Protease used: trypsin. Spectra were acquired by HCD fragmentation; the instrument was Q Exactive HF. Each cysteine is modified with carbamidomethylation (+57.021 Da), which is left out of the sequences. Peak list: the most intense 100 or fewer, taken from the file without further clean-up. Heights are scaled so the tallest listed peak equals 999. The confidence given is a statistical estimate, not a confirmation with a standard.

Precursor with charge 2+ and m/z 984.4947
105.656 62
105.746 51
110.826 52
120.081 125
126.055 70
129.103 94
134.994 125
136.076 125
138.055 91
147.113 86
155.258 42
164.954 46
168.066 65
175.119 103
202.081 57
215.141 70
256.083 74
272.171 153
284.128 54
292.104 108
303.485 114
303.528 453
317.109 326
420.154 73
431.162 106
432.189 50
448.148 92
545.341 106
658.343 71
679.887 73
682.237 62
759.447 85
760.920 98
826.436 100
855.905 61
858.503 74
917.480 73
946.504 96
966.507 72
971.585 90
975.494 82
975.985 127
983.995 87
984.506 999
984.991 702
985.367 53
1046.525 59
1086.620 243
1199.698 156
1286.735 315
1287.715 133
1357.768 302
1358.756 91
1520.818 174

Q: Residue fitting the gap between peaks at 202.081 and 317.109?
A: Measured gap 115.028 versus residue mass 115.027: a match to aspartate (D).

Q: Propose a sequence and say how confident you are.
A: SNDMYASIDLVVDKLER
Confidence in the match: 99%
Alternative assignments: -

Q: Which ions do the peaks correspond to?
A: {"136.076": "Y immonium", "175.119": "y1", "202.081": "b2", "317.109": "b3", "420.154": "a4", "448.148": "b4", "545.341": "y4", "682.237": "b6", "759.447": "y6", "760.920": "y13 2+", "826.436": "y14 2+", "858.503": "y7", "971.585": "y8", "975.494": "prec-H2O 2+", "975.985": "prec-NH3 2+", "1086.620": "y9", "1199.698": "y10", "1286.735": "y11", "1357.768": "y12", "1520.818": "y13"}

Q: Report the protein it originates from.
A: Ribosome hibernation promoting factor (raiA, A0ABT6TU34, Cohnella hashimotonis), residues 69 to 85.